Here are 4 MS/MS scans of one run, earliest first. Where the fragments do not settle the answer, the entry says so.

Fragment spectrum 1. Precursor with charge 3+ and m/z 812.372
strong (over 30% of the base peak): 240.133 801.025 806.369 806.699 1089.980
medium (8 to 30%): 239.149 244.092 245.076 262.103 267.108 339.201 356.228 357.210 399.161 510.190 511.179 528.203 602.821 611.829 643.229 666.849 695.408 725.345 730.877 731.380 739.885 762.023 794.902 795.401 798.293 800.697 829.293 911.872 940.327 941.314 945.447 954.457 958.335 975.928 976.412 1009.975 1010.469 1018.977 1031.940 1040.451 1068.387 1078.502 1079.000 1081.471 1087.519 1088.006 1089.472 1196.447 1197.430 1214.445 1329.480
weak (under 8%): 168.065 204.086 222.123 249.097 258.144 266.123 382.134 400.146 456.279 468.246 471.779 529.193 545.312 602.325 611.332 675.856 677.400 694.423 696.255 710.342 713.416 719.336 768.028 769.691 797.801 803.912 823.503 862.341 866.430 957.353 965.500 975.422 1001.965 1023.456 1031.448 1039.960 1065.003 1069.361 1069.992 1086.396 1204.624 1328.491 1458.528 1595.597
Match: QKVEKVKHEDQQ[Deamidated]QGEDEHQD
P(correct): 55%
Alternative assignments: QKVEKVKHEDQ[Deamidated]QQGEDEHQD [25%]; QKVEKVKHEDQQQ[Deamidated]GEDEHQD [15%]
Fragment assignments (first sequence):
  262.103 y2
  399.161 y3
  528.203 y4
  643.229 y5
  829.293 y7
  957.353 y8
  1086.396 y9
  1214.445 y10
  1329.480 y11
  1458.528 y12
  1595.597 y13
  798.293 y13²⁺
  862.341 y14²⁺
  911.872 y15²⁺
  975.928 y16²⁺
  1040.451 y17²⁺
  1089.980 y18²⁺
  769.691 y19³⁺
  356.228 b3
  611.332 b10²⁺
  739.885 b12²⁺
  803.912 b13²⁺
  954.457 b16²⁺
  1018.977 b17²⁺
  1087.519 b18²⁺
  244.092 y2-H2O
  245.076 y2-NH3
  382.134 y3-NH3
  510.190 y4-H2O
  511.179 y4-NH3
  940.327 y8-NH3
  1068.387 y9-H2O
  1069.361 y9-NH3
  1196.447 y10-H2O
  1197.430 y10-NH3
  1031.448 y17-H2O²⁺
  1031.940 y17-NH3²⁺
  1081.471 y18-NH3²⁺
  239.149 b2-H2O
  240.133 b2-NH3
  339.201 b3-NH3
  468.246 b4-NH3
  694.423 b6-H2O
  695.408 b6-NH3
  823.503 b7-NH3
  545.312 b9-NH3²⁺
  1204.624 b10-NH3
  602.325 b10-H2O²⁺
  602.821 b10-NH3²⁺
  666.849 b11-NH3²⁺
  730.877 b12-H2O²⁺
  794.902 b13-H2O²⁺
  795.401 b13-NH3²⁺
  945.447 b16-H2O²⁺
  1009.975 b17-H2O²⁺
  1010.469 b17-NH3²⁺
  1078.502 b18-H2O²⁺
  1079.000 b18-NH3²⁺
  806.369 precursor-H2O³⁺
  806.699 precursor-NH3³⁺
  249.097 HE-H2O internal
  258.144 EK internal
  266.123 HQ internal
  267.108 HE internal
  357.210 KVE internal
  456.279 VEKV internal
  731.380 b12-H2O²⁺ isotope

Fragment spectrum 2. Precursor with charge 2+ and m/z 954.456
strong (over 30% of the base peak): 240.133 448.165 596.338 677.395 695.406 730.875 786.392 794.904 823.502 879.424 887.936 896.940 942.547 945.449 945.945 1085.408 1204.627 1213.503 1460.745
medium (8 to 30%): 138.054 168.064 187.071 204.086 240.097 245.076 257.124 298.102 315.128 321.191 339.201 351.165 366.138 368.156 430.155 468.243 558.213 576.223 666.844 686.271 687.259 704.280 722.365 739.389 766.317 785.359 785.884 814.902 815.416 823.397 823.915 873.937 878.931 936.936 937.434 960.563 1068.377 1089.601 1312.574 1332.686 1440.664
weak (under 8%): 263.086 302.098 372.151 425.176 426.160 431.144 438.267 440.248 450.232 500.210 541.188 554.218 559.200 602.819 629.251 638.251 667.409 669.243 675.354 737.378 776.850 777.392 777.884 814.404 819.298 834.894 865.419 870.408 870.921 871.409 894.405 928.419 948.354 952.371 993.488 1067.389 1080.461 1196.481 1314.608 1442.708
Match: [Gln->pyro-Glu]-QKVEKVKHEDQQQGED
P(correct): 99%
Modified residues: cyclisation to pyroglutamate on the N-terminus; Chemical formula: C79H126N24O31; Residues whose order the peaks leave open: Q1-K2
Fragment assignments:
  263.086 y2
  448.165 y4
  576.223 y5
  704.280 y6
  948.354 y8
  1085.408 y9
  1213.503 y10
  1312.574 y11
  1440.664 y12
  785.359 y13²⁺
  834.894 y14²⁺
  240.133 b2
  339.201 b3
  468.243 b4
  596.338 b5
  695.406 b6
  823.502 b7
  960.563 b8
  1089.601 b9
  1204.627 b10
  602.819 b10²⁺
  1332.686 b11
  666.844 b11²⁺
  1460.745 b12
  730.875 b12²⁺
  794.904 b13²⁺
  887.936 b15²⁺
  245.076 y2-H2O
  302.098 y3-H2O
  430.155 y4-H2O
  558.213 y5-H2O
  559.200 y5-NH3
  686.271 y6-H2O
  687.259 y6-NH3
  1067.389 y9-H2O
  1068.377 y9-NH3
  1196.481 y10-NH3
  776.850 y13-NH3²⁺
  321.191 b3-H2O
  450.232 b4-H2O
  677.395 b6-H2O
  942.547 b8-H2O
  722.365 b12-NH3²⁺
  786.392 b13-NH3²⁺
  814.404 b14-H2O²⁺
  814.902 b14-NH3²⁺
  878.931 b15-H2O²⁺
  879.424 b15-NH3²⁺
  440.248 a4
  667.409 a6
  945.449 precursor-H2O²⁺
  945.945 precursor-NH3²⁺
  187.071 GE internal
  257.124 QQ internal
  315.128 QGE internal
  372.151 DQQ internal
  500.210 DQQQ internal

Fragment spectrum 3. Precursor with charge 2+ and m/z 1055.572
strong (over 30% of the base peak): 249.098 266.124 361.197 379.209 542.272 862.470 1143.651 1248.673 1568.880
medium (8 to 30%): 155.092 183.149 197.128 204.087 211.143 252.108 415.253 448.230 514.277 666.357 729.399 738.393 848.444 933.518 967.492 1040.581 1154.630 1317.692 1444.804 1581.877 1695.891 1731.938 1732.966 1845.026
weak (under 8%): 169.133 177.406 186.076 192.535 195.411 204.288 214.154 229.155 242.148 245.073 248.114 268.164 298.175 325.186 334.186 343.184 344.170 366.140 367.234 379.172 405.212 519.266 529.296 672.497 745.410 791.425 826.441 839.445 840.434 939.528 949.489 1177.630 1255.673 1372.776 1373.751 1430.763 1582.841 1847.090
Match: HQIYPVTQPLAPVHNPISV
P(correct): 99%
Modified residues: none; Chemical formula: C98H152N26O26; Residues whose order the peaks leave open: H1-Q2, P5-V6, P9-L10, P12-V13, P16-V19
Fragment assignments:
  415.253 y4
  529.296 y5
  666.357 y6
  862.470 y8
  933.518 y9
  1143.651 y11
  1372.776 y13
  1568.880 y15
  1731.938 y16
  1845.026 y17
  266.124 b2
  379.209 b3
  542.272 b4
  738.393 b6
  839.445 b7
  967.492 b8
  1177.630 b10
  1248.673 b11
  1444.804 b13
  1581.877 b14
  791.425 b14²⁺
  1695.891 b15
  848.444 b15²⁺
  248.114 b2-H2O
  249.098 b2-NH3
  361.197 b3-H2O
  949.489 b8-H2O
  514.277 a4
  169.133 PV-CO internal
  183.149 PL-CO internal
  197.128 PV internal
  211.143 PL internal
  214.154 QI-CO internal
  242.148 QI internal
  252.108 HN internal
  268.164 APV internal
  298.175 PVT internal
  325.186 NPI internal
  334.186 PVH internal
  405.212 QIY internal
  448.230 PVHN internal

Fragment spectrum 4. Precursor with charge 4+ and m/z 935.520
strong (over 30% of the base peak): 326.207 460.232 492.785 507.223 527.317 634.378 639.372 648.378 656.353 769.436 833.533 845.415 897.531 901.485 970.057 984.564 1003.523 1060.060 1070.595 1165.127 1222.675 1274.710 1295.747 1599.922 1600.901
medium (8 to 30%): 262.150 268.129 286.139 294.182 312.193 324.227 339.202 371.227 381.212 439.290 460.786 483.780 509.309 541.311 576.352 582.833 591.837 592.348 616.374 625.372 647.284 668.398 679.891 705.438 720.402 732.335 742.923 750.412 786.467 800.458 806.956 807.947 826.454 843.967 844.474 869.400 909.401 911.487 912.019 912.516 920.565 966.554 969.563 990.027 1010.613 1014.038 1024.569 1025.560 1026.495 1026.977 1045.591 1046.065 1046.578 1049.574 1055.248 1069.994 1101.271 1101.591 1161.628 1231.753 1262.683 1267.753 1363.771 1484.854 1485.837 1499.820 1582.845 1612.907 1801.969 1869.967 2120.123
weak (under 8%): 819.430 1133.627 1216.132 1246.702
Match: GRVM[Oxidation]PVLKSPTIPFFDPQIPKLTDLENLHLPLP
P(correct): 99%
Modified residues: oxidation on M4; Chemical formula: C175H280N42O46S; Residues whose order the peaks leave open: G1-M4, P5-V6, P13-F15, P17-Q18, P20-D24, L25-L28, P31-P33
Fragment assignments:
  326.207 y3
  439.290 y4
  576.352 y5
  1045.591 y9
  1599.922 y14
  800.458 y14²⁺
  969.563 y17²⁺
  1222.675 y21²⁺
  460.232 b4
  656.353 b6
  769.436 b7
  897.531 b8
  984.564 b9
  492.785 b9²⁺
  541.311 b10²⁺
  591.837 b11²⁺
  1295.747 b12
  648.378 b12²⁺
  843.967 b15²⁺
  1801.969 b16
  901.485 b16²⁺
  1014.038 b18²⁺
  1070.595 b19²⁺
  1055.248 b28³⁺
  1484.854 y13-H2O
  742.923 y13-H2O²⁺
  912.019 y16-H2O²⁺
  912.516 y16-NH3²⁺
  1165.127 y20-H2O²⁺
  705.438 b7-CH4SO
  833.533 b8-CH4SO
  920.565 b9-CH4SO
  966.554 b9-H2O
  483.780 b9-H2O²⁺
  582.833 b11-H2O²⁺
  1231.753 b12-CH4SO
  639.372 b12-H2O²⁺
  1267.753 a12
  268.129 SPT-H2O internal
  286.139 SPT internal
  294.182 PTI-H2O internal
  312.193 PTI internal
  324.227 LPL internal
  339.202 PQI internal
  507.223 PFFD internal
  668.398 PKLTDL internal
  732.335 PFFDPQ internal
  844.474 b15²⁺ isotope
  970.057 y17²⁺ isotope

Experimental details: Derived from Homo sapiens. The study asks whether peptides from dietary cow's milk proteins pass into human breast milk. Breast milk from mothers drinking a cup of bovine milk daily was compared, in blinded assays, with milk from mothers on a strict dairy-free diet, using LC-MS/MS peptide identification alongside Western blot and ELISA. Sample details: material: breast milk. Fragmentation = HCD.